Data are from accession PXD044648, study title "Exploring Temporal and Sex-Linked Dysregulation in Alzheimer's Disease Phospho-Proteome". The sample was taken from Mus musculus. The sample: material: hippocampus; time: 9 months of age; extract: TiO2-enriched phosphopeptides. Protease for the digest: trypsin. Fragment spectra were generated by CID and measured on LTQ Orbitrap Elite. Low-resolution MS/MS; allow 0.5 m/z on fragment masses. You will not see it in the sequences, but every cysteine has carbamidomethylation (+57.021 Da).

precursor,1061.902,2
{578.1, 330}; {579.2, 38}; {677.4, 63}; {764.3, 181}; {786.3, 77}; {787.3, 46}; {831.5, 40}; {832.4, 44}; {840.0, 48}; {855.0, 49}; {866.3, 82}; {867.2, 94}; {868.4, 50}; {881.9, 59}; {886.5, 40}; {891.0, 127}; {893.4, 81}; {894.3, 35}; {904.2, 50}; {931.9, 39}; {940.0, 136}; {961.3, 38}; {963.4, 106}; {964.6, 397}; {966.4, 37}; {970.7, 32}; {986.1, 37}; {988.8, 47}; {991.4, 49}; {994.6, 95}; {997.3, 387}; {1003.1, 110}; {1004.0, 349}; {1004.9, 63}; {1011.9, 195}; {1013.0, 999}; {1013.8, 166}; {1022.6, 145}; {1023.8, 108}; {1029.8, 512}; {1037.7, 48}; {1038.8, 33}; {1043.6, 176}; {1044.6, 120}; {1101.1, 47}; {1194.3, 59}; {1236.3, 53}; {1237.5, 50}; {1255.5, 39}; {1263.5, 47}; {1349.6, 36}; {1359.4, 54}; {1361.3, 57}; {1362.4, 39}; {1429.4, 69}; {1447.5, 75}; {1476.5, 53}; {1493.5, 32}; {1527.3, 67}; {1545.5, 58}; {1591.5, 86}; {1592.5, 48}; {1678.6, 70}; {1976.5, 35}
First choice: MLAESDDS[Phospho]GDEESVSQTDK (prob. 98%)
Modified residues: phosphorylation on S8; Formula: C79H128N21O43PS; Theoretical neutral mass: 2121.7933 Da; Explained intensity: 39%; Backbone bonds with an ion: 12 of 18; Observed mass: 2121.789 Da; Stretches of unproven order: M1-L2, D7-G9, S15-D18
Peak labels:
578.1 → y5
579.2 → y5 isotope
677.4 → y6
764.3 → y7
840.0 → y15++
891.0 → y17-H3PO4++
893.4 → y8
894.3 → y8 isotope
904.2 → y16++
940.0 → y17++
986.1 → b9
1013.0 → parent-H3PO4++
1101.1 → b10
1263.5 → y12-H3PO4
1359.4 → b12
1447.5 → b14-H3PO4
1476.5 → y13
1493.5 → y14-H3PO4
1545.5 → b14
1591.5 → y14
1592.5 → y14 isotope
1678.6 → y15
1976.5 → b18